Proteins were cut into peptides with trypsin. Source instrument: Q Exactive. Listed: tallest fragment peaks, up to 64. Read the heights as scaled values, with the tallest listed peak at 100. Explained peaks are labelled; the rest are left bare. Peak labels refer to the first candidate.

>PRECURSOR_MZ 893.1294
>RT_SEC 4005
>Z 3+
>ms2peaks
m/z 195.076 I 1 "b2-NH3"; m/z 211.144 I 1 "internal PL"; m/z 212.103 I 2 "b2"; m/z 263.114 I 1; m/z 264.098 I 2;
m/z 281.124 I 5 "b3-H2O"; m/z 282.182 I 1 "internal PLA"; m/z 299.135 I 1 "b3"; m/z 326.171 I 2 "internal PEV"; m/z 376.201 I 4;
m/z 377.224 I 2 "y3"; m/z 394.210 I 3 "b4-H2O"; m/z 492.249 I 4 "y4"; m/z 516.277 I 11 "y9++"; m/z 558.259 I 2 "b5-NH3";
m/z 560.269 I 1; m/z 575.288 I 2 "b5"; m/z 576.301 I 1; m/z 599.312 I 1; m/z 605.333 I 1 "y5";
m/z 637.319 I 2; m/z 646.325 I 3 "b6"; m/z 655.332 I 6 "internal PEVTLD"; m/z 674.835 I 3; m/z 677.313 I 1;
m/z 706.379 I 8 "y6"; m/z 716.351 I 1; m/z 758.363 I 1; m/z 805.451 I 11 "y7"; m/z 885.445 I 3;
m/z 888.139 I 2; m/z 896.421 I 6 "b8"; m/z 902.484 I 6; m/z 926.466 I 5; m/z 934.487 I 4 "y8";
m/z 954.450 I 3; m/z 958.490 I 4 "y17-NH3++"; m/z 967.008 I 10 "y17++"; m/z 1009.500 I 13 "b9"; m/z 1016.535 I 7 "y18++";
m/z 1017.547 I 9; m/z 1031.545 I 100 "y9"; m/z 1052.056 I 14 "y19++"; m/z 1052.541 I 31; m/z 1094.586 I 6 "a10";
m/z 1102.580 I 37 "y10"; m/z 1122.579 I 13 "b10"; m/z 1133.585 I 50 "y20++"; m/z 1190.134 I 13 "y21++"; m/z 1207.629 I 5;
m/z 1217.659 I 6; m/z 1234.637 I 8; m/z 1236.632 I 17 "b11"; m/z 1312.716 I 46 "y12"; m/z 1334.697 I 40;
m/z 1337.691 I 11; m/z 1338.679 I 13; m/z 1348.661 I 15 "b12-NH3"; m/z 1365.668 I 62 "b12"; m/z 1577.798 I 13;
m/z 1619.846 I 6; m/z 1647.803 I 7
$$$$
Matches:
#1 NPSLYAVELINEPLAPEVTLDMVK with a sodium ion in place of a proton (+21.982 Da); the site is not settled - 90%
Precursor neutral mass: 2676.366 Da